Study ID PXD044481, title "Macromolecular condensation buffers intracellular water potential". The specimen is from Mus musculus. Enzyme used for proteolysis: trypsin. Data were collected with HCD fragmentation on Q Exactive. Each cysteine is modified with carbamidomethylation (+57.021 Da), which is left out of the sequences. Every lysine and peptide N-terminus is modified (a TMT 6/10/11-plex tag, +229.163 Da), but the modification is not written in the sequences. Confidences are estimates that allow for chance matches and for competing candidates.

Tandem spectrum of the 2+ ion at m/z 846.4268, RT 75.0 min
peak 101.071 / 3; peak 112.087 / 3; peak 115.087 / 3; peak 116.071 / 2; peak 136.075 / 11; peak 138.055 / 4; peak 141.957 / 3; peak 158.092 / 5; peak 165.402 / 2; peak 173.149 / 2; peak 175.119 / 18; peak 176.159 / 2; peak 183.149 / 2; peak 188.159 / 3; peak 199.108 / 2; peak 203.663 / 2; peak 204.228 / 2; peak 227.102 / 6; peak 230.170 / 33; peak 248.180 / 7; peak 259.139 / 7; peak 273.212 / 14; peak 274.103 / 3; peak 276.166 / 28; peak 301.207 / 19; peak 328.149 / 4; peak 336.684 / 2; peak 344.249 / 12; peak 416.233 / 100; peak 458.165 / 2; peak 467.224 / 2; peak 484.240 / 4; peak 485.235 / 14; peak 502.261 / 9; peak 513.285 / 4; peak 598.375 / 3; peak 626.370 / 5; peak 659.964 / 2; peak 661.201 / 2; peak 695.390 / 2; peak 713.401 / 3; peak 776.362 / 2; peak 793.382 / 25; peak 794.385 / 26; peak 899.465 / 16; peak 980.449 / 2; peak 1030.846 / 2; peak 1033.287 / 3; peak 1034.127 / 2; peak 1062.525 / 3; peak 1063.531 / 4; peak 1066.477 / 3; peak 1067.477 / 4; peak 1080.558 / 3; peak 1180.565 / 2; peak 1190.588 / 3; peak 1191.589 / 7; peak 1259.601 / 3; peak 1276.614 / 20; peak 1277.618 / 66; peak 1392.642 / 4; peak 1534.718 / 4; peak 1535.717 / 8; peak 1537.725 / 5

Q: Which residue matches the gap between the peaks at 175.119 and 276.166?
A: The separation is 101.047, consistent with threonine (T) at residue mass 101.048.

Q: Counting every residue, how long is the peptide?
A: Residue count: 13.

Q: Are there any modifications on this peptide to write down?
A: Modifications to report: none.

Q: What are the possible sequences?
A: ADPLSADYQPETR [0.99]

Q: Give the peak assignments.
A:
mz,ion
175.119,y1
276.166,y2
502.261,y4
793.382,y6
1066.477,y9
1276.614,y11
301.207,b1
416.233,b2
513.285,b3
626.370,b4
713.401,b5
899.465,b7
1062.525,b8
1190.588,b9
158.092,y1-NH3
259.139,y2-NH3
485.235,y4-NH3
776.362,y6-NH3
695.390,b5-H2O
273.212,a1
598.375,a4
199.108,PE-CO internal
227.102,PE internal
274.103,SAD internal
328.149,PET internal
484.240,PLSAD internal
101.071,imm(Q)
112.087,imm(R-NH3)
136.075,imm(Y)
230.170,tag ion
1067.477,y9 iso1

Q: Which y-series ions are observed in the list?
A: y1, y2, y4, y6, y9 and y11.

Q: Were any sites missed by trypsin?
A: No missed sites.

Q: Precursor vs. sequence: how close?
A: We calculate m/z 846.4255, so the error is +1.5 ppm.

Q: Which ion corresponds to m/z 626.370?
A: The ion at m/z 626.370 is b4, corresponding to the first 4 residues (ADPL), charge 1+.